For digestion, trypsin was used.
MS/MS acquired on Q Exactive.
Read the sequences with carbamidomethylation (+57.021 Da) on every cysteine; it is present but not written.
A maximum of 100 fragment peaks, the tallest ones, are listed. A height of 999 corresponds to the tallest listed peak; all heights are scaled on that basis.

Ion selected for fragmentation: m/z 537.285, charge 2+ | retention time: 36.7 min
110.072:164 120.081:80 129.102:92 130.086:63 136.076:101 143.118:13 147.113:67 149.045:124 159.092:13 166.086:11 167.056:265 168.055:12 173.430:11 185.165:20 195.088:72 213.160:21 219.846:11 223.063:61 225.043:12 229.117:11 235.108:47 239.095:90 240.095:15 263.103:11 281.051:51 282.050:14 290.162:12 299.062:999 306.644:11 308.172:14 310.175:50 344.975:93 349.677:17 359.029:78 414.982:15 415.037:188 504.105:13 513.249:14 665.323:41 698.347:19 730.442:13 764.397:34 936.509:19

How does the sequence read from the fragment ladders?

With m/z 537.285 and charge 2+, the precursor has a neutral mass of 1072.555 Da.

y ions in order from the C-terminus, measured from water plus a proton (19.018):
y1 147.113: +128.095 = K
y2 310.175: +163.062 = Y
y(n) 936.509: +626.334 = an unassigned stretch
The whole peptide (MH+) lies 137.05 above the last y ion, matching H

b ladder as read from the N-terminus, with a proton (1.007) as the base:
b2 195.088: +194.081 = tentatively G + H, order unknown
b3 308.172: +113.084 = L/I
b(n) 665.323: +357.151 = an unassigned stretch
b(n) 764.397: +99.074 = V
Step from the final b ion to the whole peptide (MH+ - H2O): 291.16 = tentatively K + Y, order unknown

b 195.088 plus y 936.509 differs from the neutral mass plus two protons by 57.03 = G

Partial sequence: HGL<gap 357.151>VYK. Mass does not tell L from I, so L stands for either.

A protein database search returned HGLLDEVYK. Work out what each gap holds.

Gap 357.151 -> LDE (357.154)
Whole peptide: calculated 1072.555 Da, measured 1072.555.

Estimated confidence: almost certain, 99%
Ions assigned: 147.113: y1; 310.175: y2; 936.509: y8; 195.088: b2; 308.172: b3; 665.323: b6; 764.397: b7; 129.102: y1-H2O; 130.086: y1-NH3; 290.162: b3-H2O; 110.072: imm(H); 136.076: imm(Y)